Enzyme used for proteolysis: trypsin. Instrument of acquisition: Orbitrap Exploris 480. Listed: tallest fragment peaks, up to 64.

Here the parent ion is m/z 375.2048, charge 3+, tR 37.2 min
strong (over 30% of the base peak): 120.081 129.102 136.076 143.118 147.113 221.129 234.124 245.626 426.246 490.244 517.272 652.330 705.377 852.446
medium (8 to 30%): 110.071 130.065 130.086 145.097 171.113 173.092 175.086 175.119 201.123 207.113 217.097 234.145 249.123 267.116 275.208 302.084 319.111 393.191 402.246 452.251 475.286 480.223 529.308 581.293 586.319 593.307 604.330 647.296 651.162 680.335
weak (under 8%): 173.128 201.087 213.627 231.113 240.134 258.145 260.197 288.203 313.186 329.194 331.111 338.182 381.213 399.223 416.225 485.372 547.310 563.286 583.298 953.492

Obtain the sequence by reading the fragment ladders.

At charge 3+, a precursor m/z of 375.2048 gives a neutral mass of 1122.593 Da.

Here is the y series, read from the C-terminus and starting from water plus a proton (19.018):
y1 147.113: +128.095 = K
y2 275.208: +128.095 = K
y4 475.286: +200.078 = a mass that would fit A + E
y5 604.330: +129.044 = E
y6 705.377: +101.047 = T
y7 852.446: +147.069 = F
y8 953.492: +101.046 = T
Between the last y ion and the whole peptide (MH+): 170.11 = a mass that would fit A + V, or G + L/I

From these steps alone: <170.11>TFTE<200.078>KK.

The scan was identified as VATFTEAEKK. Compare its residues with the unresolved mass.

170.11: VA, 170.106 by calculation
200.078: AE, 200.080 by calculation
Calculated mass 1122.592 Da; observed 1122.593 Da.

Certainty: near certain, 99%
Fragment ions:
129.102 y1-H2O
705.377 y6
120.081 F immonium
852.446 y7
147.113 y1
143.118 a2
604.330 y5
171.113 b2
475.286 y4
130.086 y1-NH3
275.208 y2
586.319 y5-H2O
953.492 y8